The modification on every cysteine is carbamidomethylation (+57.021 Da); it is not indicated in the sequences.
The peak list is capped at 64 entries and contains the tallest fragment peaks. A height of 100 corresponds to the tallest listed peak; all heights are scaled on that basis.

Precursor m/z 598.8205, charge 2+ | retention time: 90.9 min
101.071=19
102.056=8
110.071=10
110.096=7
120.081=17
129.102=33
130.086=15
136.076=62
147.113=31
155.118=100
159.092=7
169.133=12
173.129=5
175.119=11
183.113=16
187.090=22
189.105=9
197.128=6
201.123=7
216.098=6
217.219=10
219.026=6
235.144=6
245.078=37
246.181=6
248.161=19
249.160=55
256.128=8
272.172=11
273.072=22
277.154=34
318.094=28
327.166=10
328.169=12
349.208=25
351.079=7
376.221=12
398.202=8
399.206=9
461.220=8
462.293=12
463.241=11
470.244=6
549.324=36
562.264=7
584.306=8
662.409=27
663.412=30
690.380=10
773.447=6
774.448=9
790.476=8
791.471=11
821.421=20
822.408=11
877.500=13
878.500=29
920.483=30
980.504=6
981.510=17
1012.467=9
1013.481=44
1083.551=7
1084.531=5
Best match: IYVMNISTQK
Probability correct: 98%
Other possibilities: n/a
Mods: none; Molecular formula: C53H89N13O16S; Precursor mass error: -0.5 ppm; Bonds covered: 6 of 9; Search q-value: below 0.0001; Observed mass: 1195.626 Da
What each peak is: imm Y at 136.08; a2 at 249.16; b2 at 277.15; y1-H2O at 129.10; y1 at 147.11; y8 at 920.48; b7 at 821.42; imm Q at 101.07; y1-NH3 at 130.09; b3 at 376.22; y6 at 690.38; y9 at 1083.55

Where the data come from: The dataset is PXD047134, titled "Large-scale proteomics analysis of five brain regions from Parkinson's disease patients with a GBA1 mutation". Source species: Homo sapiens. Sample details: material: brain tissue; clinical group: idiopathic Parkinson's disease. Enzymatic digestion was performed using trypsin. Mass spectrometer Q Exactive HF, fragmentation HCD.